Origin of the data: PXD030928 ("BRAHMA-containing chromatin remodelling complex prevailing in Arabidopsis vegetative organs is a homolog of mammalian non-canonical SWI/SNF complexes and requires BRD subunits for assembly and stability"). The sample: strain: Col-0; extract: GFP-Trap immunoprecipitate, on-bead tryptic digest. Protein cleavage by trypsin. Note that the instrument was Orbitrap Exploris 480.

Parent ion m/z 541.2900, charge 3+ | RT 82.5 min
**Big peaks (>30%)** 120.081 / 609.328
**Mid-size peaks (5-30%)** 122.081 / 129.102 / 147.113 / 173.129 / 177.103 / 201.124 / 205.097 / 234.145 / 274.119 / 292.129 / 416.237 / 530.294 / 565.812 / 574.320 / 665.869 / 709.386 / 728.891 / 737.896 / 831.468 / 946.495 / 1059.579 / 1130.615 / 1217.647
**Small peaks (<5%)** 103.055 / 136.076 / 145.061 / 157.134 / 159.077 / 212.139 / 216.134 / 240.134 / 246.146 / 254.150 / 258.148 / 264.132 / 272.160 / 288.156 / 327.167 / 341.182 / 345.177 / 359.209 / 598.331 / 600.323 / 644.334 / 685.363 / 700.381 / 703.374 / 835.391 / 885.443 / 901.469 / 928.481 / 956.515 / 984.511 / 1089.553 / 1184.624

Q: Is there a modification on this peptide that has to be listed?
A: Nope.

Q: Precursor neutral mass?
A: Take the m/z, subtract 1.00728, multiply what remains by 3, and you get 1620.848 Da.

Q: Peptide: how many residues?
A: It contains 16 residues.

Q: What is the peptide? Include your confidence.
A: FGSLSALDTRPGSVSK (almost certain, 99%)

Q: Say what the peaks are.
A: 120.081 = immonium F, 609.328 = y12^2+, 205.097 = b2, 416.237 = y8^2+, 737.896 = y15^2+, 831.468 = y8, 946.495 = y9, 709.386 = y14^2+, 565.812 = y11^2+, 173.129 = internal SL-28, 234.145 = y2, 665.869 = y13^2+, 292.129 = b3, 177.103 = a2, 1059.579 = y10, 1217.647 = y12, 530.294 = y10^2+, 274.119 = b3-18, 129.102 = y1-18, 1130.615 = y11, 147.113 = y1, 728.891 = y15-18^2+, 201.124 = internal SL, 574.320 = y6, 600.323 = y12-18^2+, 159.077 = internal SA, 216.134 = y2-18, 341.182 = internal PGSV, 254.150 = internal LSA-18, 700.381 = y14-18^2+, 928.481 = y9-18, 264.132 = a3, 288.156 = internal SLS, 272.160 = internal LSA, 345.177 = internal GSLS, 145.061 = internal GS

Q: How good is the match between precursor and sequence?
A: Calculation gives m/z 541.2897, hence an error of +0.6 ppm.

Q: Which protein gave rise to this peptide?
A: ATP-dependent helicase BRM (BRM, Q6EVK6), residues 1722 to 1737; the same sequence is also encoded elsewhere (other genes: 3).

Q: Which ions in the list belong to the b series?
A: b2 and b3.